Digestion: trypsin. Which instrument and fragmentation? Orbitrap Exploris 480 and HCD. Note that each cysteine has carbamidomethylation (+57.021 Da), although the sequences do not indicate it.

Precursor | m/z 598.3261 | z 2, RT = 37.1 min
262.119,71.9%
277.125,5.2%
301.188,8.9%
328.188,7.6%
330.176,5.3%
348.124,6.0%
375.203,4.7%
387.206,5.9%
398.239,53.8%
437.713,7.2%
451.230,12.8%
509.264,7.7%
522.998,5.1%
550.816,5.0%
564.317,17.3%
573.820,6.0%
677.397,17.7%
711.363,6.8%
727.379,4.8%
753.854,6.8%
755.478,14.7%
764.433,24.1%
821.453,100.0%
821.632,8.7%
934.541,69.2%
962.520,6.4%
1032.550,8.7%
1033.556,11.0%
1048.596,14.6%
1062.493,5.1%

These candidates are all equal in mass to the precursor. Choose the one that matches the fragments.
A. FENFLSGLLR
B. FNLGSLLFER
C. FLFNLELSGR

B = FNLGSLLFER.

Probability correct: 99%
Peak assignments:
451.230  y(3)
564.317  y(4)
677.397  y(5)
764.433  y(6)
821.453  y(7)
934.541  y(8)
262.119  b(2)
375.203  b(3)